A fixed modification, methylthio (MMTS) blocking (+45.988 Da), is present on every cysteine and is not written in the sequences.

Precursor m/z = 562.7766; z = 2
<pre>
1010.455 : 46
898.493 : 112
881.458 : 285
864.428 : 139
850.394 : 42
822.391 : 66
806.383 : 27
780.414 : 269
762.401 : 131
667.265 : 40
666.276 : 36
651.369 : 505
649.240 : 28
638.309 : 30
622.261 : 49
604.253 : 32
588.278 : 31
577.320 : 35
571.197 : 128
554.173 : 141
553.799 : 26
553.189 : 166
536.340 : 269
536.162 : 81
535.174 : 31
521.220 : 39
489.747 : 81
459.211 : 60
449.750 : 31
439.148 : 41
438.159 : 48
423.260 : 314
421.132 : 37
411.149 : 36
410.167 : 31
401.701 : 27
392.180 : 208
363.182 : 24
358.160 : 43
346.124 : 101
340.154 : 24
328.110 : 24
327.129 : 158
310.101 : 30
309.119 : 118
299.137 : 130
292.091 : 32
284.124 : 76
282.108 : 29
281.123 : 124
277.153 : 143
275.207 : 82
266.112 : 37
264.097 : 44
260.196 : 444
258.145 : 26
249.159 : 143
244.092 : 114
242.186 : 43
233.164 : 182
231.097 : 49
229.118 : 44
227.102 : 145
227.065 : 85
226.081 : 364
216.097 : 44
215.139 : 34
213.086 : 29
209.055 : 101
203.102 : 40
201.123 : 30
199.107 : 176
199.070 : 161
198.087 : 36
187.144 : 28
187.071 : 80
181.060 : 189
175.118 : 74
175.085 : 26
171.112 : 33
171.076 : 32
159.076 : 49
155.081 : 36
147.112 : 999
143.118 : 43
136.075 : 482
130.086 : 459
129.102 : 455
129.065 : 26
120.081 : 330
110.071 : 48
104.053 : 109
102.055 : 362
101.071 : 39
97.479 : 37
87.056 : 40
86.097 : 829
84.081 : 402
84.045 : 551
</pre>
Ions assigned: y1 at 147.112; y2 at 260.196; y3 at 423.260; y4 at 536.340; y5 at 651.369; y6 at 780.414; y7 at 881.458; b2 at 244.092; y1-H2O at 129.102; y1-NH3 at 130.086; y2-H2O at 242.186; y6-H2O at 762.401; y7-NH3 at 864.428; b2-H2O at 226.081; b2-NH3 at 227.065; b3-H2O at 327.129; b3-NH3 at 328.110; b5-H2O at 571.197; a1 at 102.055; a2 at 216.097; internal DL-CO at 201.123; internal TE-CO at 203.102; internal TE-H2O at 213.086; internal DL at 229.118; internal TE at 231.097; internal LY-CO at 249.159; internal LY at 277.153; internal TED at 346.124; internal EDL at 358.160; internal DLY at 392.180; internal TEDL at 459.211; internal EDLY at 521.220; imm E-H2O at 84.045; imm K-NH3 at 84.081; imm L/I at 86.097; imm N at 87.056; imm Y at 136.075
Proposed peptide: ENTEDLYIK, probability 0.99
Mass error: -1.0 ppm
Precursor neutral mass: 1123.539 Da

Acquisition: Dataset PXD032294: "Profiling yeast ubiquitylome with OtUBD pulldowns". Sample species: Saccharomyces cerevisiae. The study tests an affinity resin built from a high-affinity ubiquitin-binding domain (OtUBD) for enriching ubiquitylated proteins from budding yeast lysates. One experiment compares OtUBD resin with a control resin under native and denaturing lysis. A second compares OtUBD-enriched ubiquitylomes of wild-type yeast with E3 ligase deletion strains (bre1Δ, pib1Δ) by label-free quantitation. Sample conditions: material: whole cell lysate, affinity pulldown eluate; medium: YPD; time: mid-exponential phase. Digestion protease: trypsin. The data come from Q Exactive.